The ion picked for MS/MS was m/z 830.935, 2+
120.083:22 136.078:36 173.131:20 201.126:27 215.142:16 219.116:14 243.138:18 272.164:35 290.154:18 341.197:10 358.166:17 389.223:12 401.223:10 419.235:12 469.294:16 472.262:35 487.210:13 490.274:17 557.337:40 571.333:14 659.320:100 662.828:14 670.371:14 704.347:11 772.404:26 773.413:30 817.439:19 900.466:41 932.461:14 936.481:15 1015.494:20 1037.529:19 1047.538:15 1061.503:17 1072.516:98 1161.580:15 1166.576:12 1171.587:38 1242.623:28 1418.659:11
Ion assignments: y6 at 659.320; y7 at 772.404; y9 at 900.466; y10 at 1015.494; y11 at 1072.516; y12 at 1171.587; y13 at 1242.623; b2 at 201.126; b3 at 272.164; b4 at 419.235; b5 at 490.274; b4-H2O at 401.223; b5-H2O at 472.262; b6-H2O at 571.333; a2 at 173.131; int(AF) at 219.116; int(AFA) at 290.154; int(VAFA) at 389.223; immonium F at 120.083
Potential peptides: {"TVAFAVGDGALPSNEGR": "strong, 90%"}
Formula: C71H113N21O25
Theoretical neutral mass: 1659.8216 Da
Share of listed intensity explained: 61%
Bonds covered: 9 of 16
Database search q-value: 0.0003
From protein: Alanine--tRNA ligase (alaS, A0A1D2KAI1)
Location: 288-304
Species: Brochothrix thermosphacta
Neutral mass: 1659.855 Da
Probably mixed in: RNVVSNFTENYETYSEPAIEK (3+, m/z 830.74): b4 at 469.294; y5 at 557.337; b6 at 670.371; y7 at 773.413; b7 at 817.439; y8 at 936.481; y9 at 1037.529; b9 at 1047.538; b10 at 1161.580; y10 at 1166.576

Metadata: Experimental condition: material: bacterial cells; medium: meat simulation medium; time: exponential growth phase. Proteins were proteolysed with trypsin. The peptide ions were fragmented by HCD; the mass spectrometer was Q Exactive HF-X.